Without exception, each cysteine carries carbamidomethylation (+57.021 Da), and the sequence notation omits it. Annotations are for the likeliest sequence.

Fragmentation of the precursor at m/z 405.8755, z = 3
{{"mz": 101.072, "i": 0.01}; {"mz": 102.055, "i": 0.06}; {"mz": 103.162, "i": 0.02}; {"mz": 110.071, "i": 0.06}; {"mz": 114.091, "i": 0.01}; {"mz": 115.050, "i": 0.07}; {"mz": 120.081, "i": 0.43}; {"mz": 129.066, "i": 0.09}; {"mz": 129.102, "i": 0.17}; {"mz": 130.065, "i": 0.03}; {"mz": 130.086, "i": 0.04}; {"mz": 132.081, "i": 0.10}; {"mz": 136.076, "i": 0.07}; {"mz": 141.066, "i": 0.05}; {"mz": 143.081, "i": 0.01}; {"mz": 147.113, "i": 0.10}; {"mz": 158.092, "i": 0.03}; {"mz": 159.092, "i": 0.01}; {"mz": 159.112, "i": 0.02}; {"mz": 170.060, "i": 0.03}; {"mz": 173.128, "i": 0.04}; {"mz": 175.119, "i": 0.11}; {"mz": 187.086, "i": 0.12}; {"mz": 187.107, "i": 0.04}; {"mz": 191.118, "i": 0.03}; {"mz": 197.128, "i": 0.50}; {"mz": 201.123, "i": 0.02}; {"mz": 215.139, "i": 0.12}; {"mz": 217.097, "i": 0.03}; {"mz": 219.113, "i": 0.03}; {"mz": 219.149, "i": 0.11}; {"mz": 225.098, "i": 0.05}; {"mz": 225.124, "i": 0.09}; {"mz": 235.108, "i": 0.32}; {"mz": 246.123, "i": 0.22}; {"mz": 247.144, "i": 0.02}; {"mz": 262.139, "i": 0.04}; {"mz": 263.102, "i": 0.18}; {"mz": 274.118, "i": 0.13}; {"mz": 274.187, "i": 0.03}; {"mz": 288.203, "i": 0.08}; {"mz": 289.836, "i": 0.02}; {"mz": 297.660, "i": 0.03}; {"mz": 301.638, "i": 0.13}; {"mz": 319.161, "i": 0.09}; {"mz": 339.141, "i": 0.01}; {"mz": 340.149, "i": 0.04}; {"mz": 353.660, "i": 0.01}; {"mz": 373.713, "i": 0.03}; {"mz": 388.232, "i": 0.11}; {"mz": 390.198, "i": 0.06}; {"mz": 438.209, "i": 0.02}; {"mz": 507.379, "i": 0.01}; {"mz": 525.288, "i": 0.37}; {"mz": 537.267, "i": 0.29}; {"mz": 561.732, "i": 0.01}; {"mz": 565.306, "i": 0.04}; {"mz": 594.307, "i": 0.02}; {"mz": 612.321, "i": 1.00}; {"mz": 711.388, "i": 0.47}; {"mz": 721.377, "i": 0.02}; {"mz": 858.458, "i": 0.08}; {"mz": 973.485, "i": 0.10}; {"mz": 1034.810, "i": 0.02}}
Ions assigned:
612.321 → y5
711.388 → y6
120.081 → imm(F)
525.288 → y4
235.108 → int. DF-CO
263.102 → int. DF
215.139 → a2
388.232 → y3
175.119 → y1
219.149 → int. FV-CO
973.485 → y8
225.124 → b2-H2O
858.458 → y7
110.071 → imm(H)
102.055 → a1
225.098 → int. SH
187.107 → int. VS
340.149 → b3-H2O
274.187 → y2
297.660 → y5-H2O++
158.092 → y1-NH3
247.144 → int. FV
438.209 → int. VSHN
594.307 → y5-H2O
159.112 → int. VS-CO
339.141 → int. SHN
Sequences that fit: {"ELDFVSHNVR": "near certain"}
Elemental formula: C53H82N16O17; Calculated mass: 1214.6044 Da; Error: +0.2 ppm; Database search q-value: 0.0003; Residues whose order the peaks leave open: E1-L2

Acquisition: Sample: Xenopus laevis. Recorded for this sample: material: calvaria bone (frontoparietal); time: stage NF60 (metamorphic tadpole). The peptides come from proteins digested with trypsin. Instrument of acquisition: Q Exactive HF-X. Fragment m/z values are singly charged equivalents where a charge could be assigned, and as recorded otherwise.